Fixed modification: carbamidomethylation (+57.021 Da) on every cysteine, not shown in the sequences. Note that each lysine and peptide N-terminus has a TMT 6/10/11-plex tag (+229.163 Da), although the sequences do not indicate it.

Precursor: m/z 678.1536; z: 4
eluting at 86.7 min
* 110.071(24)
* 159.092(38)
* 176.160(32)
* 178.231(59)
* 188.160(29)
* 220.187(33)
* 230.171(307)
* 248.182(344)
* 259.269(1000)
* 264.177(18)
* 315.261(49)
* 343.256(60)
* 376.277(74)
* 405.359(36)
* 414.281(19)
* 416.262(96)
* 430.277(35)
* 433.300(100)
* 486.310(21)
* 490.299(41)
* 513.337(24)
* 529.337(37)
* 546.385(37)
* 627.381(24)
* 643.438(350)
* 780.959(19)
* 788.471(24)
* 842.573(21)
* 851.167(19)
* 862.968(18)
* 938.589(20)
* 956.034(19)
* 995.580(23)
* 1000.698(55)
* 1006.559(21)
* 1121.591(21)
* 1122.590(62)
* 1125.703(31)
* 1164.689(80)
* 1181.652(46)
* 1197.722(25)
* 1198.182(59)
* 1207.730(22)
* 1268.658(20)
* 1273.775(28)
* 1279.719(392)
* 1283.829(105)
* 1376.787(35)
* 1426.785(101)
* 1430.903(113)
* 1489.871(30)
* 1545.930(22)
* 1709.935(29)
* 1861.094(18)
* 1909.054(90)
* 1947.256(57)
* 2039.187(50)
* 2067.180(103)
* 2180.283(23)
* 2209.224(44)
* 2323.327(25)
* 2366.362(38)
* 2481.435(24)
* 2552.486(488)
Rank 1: LWYKDDFPWKPIGK (very high, 99%)
Modifications: only the fixed ones | Formula: C122[13C]16H205N23[15N]4O28 | Cleavages seen: 10 of 13 | Protein: Catalase X (katX, P94377) | Protein positions: 315-328 | Taxon: Bacillus subtilis
Marked peaks:
| m/z | ion |
|---|---|
| 159.092 | imm W |
| 230.171 | cleaved tag |
| 315.261 | a1 |
| 343.256 | b1 |
| 376.277 | y1 |
| 433.300 | y2 |
| 529.337 | b2 |
| 546.385 | y3 |
| 643.438 | y4 |
| 788.471 | int(FPWK) |
| 1000.698 | y5 |
| 1164.689 | b5 |
| 1279.719 | b6 |
| 1283.829 | y7 |
| 1426.785 | b7 |
| 1430.903 | y8 |
| 1545.930 | y9 |
| 1709.935 | b9 |
| 2039.187 | a10 |
| 2067.180 | b10 |

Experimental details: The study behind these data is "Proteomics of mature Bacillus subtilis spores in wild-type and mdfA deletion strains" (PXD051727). The sample originates from Bacillus subtilis PY79. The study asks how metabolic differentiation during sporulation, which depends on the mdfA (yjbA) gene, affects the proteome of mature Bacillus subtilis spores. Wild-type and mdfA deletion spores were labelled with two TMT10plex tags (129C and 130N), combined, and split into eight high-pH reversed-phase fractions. Sample details: strain: PY79; material: mature spores; extract: high pH reversed-phase peptide fraction; fraction: 8. The peptides result from digestion with trypsin. The instrument in this experiment was Orbitrap Fusion.